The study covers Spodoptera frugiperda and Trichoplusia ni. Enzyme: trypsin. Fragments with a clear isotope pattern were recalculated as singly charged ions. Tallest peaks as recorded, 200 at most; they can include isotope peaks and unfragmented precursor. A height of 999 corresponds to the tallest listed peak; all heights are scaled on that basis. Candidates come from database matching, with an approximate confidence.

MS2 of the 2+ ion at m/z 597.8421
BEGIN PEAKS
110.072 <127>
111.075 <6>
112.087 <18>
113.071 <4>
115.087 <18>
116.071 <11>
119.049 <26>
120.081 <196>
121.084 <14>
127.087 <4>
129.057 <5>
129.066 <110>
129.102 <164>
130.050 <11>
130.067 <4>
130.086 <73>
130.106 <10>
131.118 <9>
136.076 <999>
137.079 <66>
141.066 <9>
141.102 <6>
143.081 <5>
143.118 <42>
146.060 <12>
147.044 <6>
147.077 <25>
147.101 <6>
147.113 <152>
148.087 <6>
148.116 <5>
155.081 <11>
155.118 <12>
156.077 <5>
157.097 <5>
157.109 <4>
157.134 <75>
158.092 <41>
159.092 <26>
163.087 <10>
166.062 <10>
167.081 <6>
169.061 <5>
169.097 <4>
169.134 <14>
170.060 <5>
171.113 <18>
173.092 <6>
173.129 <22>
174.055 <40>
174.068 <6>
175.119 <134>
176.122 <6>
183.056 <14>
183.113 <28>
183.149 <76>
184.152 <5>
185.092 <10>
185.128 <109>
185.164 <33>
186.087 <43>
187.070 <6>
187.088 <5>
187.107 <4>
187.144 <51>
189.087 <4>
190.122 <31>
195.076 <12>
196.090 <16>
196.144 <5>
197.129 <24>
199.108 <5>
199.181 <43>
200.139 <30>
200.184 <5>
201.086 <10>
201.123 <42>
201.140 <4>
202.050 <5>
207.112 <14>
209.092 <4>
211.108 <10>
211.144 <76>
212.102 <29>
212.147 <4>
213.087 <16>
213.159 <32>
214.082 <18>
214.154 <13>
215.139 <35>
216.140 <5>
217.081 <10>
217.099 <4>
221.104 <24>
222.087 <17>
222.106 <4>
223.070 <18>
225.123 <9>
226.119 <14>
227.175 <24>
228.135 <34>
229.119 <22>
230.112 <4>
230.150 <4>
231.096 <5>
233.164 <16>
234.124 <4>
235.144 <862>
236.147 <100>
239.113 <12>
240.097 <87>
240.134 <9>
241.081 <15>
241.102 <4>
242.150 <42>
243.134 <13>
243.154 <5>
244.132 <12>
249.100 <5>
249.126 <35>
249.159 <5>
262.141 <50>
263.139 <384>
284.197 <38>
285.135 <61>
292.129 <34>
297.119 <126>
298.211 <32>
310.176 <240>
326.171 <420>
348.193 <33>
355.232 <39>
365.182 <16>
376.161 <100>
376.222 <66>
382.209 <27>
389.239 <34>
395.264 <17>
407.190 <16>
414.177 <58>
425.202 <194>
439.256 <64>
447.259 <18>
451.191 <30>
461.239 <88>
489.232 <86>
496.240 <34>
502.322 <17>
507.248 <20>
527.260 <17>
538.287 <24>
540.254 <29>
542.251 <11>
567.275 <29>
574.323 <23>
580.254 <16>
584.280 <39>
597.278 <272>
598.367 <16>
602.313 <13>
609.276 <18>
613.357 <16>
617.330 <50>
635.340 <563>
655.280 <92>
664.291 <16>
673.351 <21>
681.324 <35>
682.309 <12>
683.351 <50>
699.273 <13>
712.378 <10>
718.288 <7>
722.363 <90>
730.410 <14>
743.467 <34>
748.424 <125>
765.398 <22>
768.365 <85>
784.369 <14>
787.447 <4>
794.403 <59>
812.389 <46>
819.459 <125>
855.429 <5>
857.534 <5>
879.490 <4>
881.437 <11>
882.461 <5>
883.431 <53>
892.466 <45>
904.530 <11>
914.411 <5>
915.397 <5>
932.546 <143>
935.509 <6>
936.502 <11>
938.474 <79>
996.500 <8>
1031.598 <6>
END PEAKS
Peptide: YVLALPLDYK
Estimated confidence: 99%
Mods: none
Calculated monoisotopic mass: 1193.6696 Da
Matched intensity: 57%
Bond coverage: 8 of 9
Protein match: Carboxypeptidase D isoform X1 (LOC118274736, A0A9R0EWG1)
Species: Spodoptera frugiperda
Neutral mass: 1193.670 Da
Order taken from the database: Y1-V2
Explained peaks:
- 129.10: y1-18
- 130.09: y1-17
- 136.08: Y immonium
- 137.08: Y immonium 13C
- 147.11: y1
- 148.12: y1 13C
- 157.13: internal LA-28
- 183.15: internal LP-28
- 184.15: internal LP-28 13C
- 185.13: internal LA
- 185.16: internal VL-28
- 201.12: internal LD-28
- 211.14: internal LP
- 212.15: internal LP 13C
- 213.16: internal VL
- 229.12: internal LD
- 235.14: a2
- 236.15: a2 13C
- 263.14: b2
- 284.20: internal VLA
- 298.21: internal LAL
- 310.18: y2
- 326.17: internal PLD
- 376.22: b3
- 395.26: internal LALP
- 407.19: y3-18
- 425.20: y3
- 439.26: internal LPLD
- 447.26: b4
- 489.23: internal PLDY
- 538.29: y4
- 617.33: y5-18
- 635.34: y5
- 730.41: y6-18
- 748.42: y6
- 819.46: y7
- 932.55: y8